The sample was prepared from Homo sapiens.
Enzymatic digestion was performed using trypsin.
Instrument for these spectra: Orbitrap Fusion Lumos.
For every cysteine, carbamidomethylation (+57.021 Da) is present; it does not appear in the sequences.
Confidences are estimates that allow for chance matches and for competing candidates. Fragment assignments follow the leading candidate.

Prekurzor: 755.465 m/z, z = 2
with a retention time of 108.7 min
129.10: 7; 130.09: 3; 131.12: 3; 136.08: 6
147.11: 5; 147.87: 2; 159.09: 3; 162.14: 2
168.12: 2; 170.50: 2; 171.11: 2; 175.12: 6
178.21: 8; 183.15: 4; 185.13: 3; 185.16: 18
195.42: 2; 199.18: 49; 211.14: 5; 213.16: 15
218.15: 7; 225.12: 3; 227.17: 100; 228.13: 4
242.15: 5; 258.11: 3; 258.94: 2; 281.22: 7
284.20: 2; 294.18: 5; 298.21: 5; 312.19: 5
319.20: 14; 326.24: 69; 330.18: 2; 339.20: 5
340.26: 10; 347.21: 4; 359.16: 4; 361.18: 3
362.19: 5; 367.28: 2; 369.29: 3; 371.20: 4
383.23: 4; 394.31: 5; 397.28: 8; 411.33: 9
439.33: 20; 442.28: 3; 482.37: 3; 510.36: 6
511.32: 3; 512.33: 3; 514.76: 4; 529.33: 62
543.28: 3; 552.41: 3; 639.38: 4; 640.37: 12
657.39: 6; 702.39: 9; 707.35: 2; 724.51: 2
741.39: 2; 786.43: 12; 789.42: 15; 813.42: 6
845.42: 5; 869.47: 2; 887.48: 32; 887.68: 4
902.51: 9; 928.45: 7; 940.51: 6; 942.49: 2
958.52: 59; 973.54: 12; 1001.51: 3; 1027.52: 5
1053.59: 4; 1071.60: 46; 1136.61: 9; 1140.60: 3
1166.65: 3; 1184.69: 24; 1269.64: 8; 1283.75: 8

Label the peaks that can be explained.
129.10 = y1-H2O, 130.09 = y1-NH3, 147.11 = y1, 183.15 = internal-PL-CO, 185.13 = internal-LA, 185.16 = internal-LV-CO, 199.18 = a2, 211.14 = internal-PL, 213.16 = internal-LV, 218.15 = y2, 227.17 = b2, 258.11 = internal-EQ, 294.18 = internal-PLT-H2O, 298.21 = internal-ILA, 312.19 = internal-PLT, 319.20 = y3, 326.24 = b3, 339.20 = internal-QPL, 359.16 = internal-TEQ, 383.23 = internal-PLTA, 397.28 = internal-VILA, 411.33 = a4, 439.33 = b4, 511.32 = y5-H2O, 529.33 = y5, 552.41 = b5, 639.38 = y6-H2O, 640.37 = y6-NH3, 657.39 = y6, 786.43 = y7, 869.47 = y8-H2O, 887.48 = y8, 940.51 = y9-H2O, 958.52 = y9, 1053.59 = y10-H2O, 1071.60 = y10, 1184.69 = y11, 1283.75 = y12

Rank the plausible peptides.
LLVILATEQPLTAK
Conf.: high, 99%
Alternative assignments: nothing close

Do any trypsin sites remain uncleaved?
None were missed.

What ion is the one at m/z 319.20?
It is y3 at m/z 319.20: the last 3 residues (TAK), charge 1+.

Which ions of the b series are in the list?
b2, b3, b4 and b5.